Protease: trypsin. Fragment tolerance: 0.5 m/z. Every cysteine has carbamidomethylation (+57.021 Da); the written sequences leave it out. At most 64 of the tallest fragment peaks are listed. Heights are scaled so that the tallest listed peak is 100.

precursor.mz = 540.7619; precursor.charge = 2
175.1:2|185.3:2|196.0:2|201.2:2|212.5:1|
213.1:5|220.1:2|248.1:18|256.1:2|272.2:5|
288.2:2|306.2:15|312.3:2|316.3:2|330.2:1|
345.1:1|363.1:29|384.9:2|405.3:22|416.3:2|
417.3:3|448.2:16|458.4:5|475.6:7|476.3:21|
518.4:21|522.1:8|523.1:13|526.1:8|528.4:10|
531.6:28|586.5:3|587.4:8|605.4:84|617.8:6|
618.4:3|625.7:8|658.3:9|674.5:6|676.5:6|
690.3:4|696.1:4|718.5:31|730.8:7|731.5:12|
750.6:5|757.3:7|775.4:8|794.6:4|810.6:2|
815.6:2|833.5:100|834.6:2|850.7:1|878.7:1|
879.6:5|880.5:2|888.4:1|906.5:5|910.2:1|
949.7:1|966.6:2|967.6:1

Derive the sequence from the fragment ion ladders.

Precursor m/z = 540.7619, charge = 2+, neutral mass = 1079.509 Da.

y ions: C-terminus first, starting mass water plus a proton (19.018):
y2 306.2: +287.2 = a gap, perhaps M + R, or T + W
y3 405.3: +99.1 = V
y4 518.4: +113.1 = L/I
y5 605.4: +87.0 = S
y6 718.5: +113.1 = L/I
y7 833.5: +115.0 = D
Last y -> MH+ (whole peptide): 247.0 = a gap, perhaps C(+57.02) + S

Starting from a proton (1.007), the b series reads from the N-terminus:
b2 248.1: +247.1 = a gap, perhaps C(+57.02) + S
b3 363.1: +115.0 = D
b4 476.3: +113.2 = L/I
b6 676.5: +200.2 = a gap, perhaps A + E, or L/I + S, or T + V
b7 775.4: +98.9 = V
b8 906.5: +131.1 = M
Last b ion to whole peptide (MH+, less water): 156.0 = R

What the steps support is (247.1 Da)DLSLVMR; they leave the rest open. Each L may be isoleucine.

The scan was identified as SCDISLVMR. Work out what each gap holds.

Gap 247.1 -> SC[Carbamidomethyl] (247.063)
Its calculated mass is 1079.510 Da, and the precursor gives 1079.509.

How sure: almost certain
Fragment assignments: 248.1 is b2, 306.2 is y2, 363.1 is b3, 405.3 is y3, 417.3 is y7(2+), 448.2 is a4, 458.4 is b4-18, 476.3 is b4, 518.4 is y4, 531.6 is precursor-18(2+), 587.4 is y5-18, 605.4 is y5, 658.3 is b6-18, 676.5 is b6, 718.5 is y6, 775.4 is b7, 833.5 is y7, 834.6 is y7 iso1, 906.5 is b8